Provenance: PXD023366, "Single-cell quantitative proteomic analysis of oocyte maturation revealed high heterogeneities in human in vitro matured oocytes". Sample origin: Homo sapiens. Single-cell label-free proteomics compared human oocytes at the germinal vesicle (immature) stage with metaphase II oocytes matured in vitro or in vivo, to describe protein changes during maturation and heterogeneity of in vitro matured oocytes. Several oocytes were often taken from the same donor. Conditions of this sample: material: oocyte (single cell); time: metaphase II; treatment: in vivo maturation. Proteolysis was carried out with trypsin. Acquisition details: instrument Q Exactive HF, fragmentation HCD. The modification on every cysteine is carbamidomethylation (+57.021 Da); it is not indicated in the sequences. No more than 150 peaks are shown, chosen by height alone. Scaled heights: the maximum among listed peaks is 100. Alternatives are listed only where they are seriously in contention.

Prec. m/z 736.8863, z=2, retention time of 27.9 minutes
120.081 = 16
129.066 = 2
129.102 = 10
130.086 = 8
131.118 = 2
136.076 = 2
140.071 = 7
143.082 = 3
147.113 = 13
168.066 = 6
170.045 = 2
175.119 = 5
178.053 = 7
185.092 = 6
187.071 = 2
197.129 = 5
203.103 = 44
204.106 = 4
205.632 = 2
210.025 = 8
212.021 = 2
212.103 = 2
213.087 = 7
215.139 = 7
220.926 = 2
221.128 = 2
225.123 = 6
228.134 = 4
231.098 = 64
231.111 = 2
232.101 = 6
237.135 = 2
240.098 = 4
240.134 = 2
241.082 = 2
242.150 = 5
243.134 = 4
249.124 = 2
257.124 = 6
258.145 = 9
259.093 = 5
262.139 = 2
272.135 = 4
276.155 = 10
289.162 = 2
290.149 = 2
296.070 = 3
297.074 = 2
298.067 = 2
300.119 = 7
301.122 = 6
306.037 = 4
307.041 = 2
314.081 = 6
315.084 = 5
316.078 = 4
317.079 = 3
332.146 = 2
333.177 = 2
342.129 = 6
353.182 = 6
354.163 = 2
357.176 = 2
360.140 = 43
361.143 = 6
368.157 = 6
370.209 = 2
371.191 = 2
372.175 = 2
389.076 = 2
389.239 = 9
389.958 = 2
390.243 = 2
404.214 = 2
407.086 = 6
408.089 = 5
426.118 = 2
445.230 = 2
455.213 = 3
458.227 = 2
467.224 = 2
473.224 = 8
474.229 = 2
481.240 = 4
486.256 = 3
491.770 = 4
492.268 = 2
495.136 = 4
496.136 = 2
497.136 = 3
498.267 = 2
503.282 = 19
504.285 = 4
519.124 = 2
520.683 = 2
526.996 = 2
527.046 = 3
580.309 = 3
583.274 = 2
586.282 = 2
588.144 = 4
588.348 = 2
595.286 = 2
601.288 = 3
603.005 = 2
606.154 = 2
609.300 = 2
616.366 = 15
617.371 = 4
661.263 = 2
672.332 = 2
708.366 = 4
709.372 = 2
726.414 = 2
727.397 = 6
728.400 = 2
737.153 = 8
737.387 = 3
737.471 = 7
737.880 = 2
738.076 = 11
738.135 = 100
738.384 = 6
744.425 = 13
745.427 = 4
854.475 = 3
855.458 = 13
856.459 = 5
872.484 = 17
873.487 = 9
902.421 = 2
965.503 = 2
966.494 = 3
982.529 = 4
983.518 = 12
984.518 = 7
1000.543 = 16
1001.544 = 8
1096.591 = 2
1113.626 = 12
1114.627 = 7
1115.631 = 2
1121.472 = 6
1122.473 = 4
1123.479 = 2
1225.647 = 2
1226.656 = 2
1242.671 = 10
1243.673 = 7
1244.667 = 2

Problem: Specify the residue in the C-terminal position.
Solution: That is lysine (K).

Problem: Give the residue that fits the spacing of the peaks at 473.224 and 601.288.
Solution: Here the gap is 128.064, a match for glutamine (Q) with its residue mass of 128.059.

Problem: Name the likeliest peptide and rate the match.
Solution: TEELQQQLNLEK
Assignment confidence: very strong, 99%

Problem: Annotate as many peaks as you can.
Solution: {"129.102": "y1-H2O", "130.086": "y1-NH3", "147.113": "y1", "203.103": "a2", "204.106": "a2 iso1", "213.087": "b2-H2O", "215.139": "int. EL-CO", "225.123": "int. EL-H2O", "228.134": "int. LN", "231.098": "b2", "232.101": "b2 iso1", "241.082": "int. EE-H2O", "242.150": "int. LQ", "243.134": "int. EL", "257.124": "int. QQ", "258.145": "y2-H2O", "259.093": "int. EE", "276.155": "y2", "332.146": "a3", "342.129": "b3-H2O", "353.182": "int. ELQ-H2O", "354.163": "int. EEL-H2O", "357.176": "int. NLE", "360.140": "b3", "361.143": "b3 iso1", "370.209": "int. LQQ", "371.191": "int. ELQ", "372.175": "int. EEL", "389.239": "y3", "390.243": "y3 iso1", "445.230": "a4", "455.213": "b4-H2O", "473.224": "b4", "474.229": "b4 iso1", "486.256": "y4-NH3", "491.770": "y8-H2O 2+", "492.268": "y8-H2O 2+ iso1", "498.267": "int. LQQQ", "503.282": "y4", "504.285": "y4 iso1", "583.274": "b5-H2O", "601.288": "b5", "616.366": "y5", "617.371": "y5 iso1", "726.414": "y6-H2O", "727.397": "y6-NH3", "728.400": "y6-NH3 iso1", "744.425": "y6", "745.427": "y6 iso1", "854.475": "y7-H2O", "855.458": "y7-NH3", "856.459": "y7-NH3 iso1", "872.484": "y7", "873.487": "y7 iso1", "982.529": "y8-H2O", "983.518": "y8-NH3", "984.518": "y8-NH3 iso1", "1000.543": "y8", "1001.544": "y8 iso1", "1096.591": "y9-NH3", "1113.626": "y9", "1114.627": "y9 iso1", "1115.631": "y9 iso2", "1225.647": "y10-NH3", "1226.656": "y10-NH3 iso1", "1242.671": "y10", "1243.673": "y10 iso1", "1244.667": "y10 iso2"}

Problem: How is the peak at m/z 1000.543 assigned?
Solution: That peak, m/z 1000.543, is y8: the last 8 residues (QQQLNLEK), charge 1+.